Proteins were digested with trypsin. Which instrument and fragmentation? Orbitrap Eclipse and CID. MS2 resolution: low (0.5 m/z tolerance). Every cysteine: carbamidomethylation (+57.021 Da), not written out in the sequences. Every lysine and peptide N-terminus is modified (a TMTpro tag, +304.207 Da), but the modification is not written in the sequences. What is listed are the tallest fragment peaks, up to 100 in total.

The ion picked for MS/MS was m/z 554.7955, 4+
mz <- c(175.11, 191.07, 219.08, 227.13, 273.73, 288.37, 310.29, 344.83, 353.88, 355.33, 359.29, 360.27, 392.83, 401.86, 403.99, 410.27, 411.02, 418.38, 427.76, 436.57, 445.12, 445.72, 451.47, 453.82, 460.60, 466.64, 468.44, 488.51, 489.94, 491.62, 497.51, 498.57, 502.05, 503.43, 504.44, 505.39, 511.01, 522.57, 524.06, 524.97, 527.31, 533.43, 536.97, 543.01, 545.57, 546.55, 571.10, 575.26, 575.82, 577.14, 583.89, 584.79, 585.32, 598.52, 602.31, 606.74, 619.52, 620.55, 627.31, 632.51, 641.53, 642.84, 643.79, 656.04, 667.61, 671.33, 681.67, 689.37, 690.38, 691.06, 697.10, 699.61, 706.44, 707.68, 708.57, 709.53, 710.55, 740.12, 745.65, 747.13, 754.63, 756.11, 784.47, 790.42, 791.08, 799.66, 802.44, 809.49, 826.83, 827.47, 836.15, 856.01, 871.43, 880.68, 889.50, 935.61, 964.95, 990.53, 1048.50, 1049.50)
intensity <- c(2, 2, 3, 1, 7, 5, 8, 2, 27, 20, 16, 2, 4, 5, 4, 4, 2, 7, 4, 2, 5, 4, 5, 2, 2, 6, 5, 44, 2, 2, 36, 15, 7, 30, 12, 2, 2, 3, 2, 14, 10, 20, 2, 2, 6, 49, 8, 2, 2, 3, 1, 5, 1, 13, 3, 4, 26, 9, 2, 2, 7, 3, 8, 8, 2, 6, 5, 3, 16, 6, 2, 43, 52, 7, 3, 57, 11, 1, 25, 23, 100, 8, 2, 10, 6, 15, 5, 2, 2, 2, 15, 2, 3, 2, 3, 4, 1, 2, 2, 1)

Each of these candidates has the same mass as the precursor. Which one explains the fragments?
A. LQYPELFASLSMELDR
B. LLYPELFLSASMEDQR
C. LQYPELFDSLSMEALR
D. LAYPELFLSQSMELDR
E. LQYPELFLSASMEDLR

Selected: C, LQYPELFDSLSMEALR.

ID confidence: 0.99
Peak identities:
y2	288.37
y5^2	310.29
y6^2	353.88
b3^2	355.33
y3	359.29
y3 iso1	360.27
b1	418.38
y4	488.51
b6^2	524.97
b2	546.55
b7^2	598.52
y5	619.52
y5 iso1	620.55
y11^2	641.53
b8^2	656.04
b9^2	699.61
y6	706.44
b3	709.53
b3 iso1	710.55
y13-H2O^2	745.65
b10-H2O^2	747.13
y13^2	754.63
b10^2	756.11
b11^2	799.66
y14^2	836.15
b5	935.61